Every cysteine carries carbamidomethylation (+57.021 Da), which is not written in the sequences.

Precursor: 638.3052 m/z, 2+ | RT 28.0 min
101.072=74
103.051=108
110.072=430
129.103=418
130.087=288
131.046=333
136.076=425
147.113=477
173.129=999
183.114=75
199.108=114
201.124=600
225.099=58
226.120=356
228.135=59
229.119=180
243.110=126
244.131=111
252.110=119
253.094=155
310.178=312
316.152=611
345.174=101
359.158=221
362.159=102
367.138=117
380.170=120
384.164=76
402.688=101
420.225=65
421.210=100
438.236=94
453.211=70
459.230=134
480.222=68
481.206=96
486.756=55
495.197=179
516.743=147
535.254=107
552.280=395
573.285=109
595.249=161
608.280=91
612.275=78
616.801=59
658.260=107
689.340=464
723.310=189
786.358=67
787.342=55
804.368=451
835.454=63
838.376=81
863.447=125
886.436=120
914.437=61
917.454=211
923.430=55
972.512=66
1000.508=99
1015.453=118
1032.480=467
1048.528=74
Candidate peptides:
1. [Carbamyl]-SLDIDHNQYK, 99%
Modifications: carbamylation on the N-terminus | Calculated monoisotopic mass: 1274.5891 Da | Precursor mass error: +5.3 ppm | Bonds covered: 9 of 9
Fragment assignments: imm Q (101.072) | a1+ (103.051) | imm H (110.072) | y1-H2O+ (129.103) | y1-NH3+ (130.087) | b1+ (131.046) | imm Y (136.076) | y1+ (147.113) | int. LD-CO (201.124) | int. DH-CO (225.099) | b2-H2O+ (226.120) | int. LD (229.119) | int. NQ (243.110) | b2+ (244.131) | int. HN (252.110) | int. DH (253.094) | y2+ (310.178) | y5++ (345.174) | b3+ (359.158) | int. DHN (367.138) | int. HNQ (380.170) | y6++ (402.688) | y3-H2O+ (420.225) | y3-NH3+ (421.210) | y3+ (438.236) | y7++ (459.230) | int. IDHN (480.222) | int. DIDH (481.206) | int. DHNQ (495.197) | y8++ (516.743) | y4-NH3+ (535.254) | y4+ (552.280) | y9++ (573.285) | y5+ (689.340) | y6-H2O+ (786.358) | y6-NH3+ (787.342) | y6+ (804.368) | b7+ (838.376) | y7+ (917.454) | y8-NH3+ (1015.453) | y8+ (1032.480)

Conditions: The biological source of the sample is Homo sapiens. Sample details: clinical group: histologically normal; time: adult; material: heart; extract: basic reversed-phase peptide fractionation; method: basic reversed-phase fractionation, LTQ Orbitrap Velos; fraction: 12. Fragmented using HCD.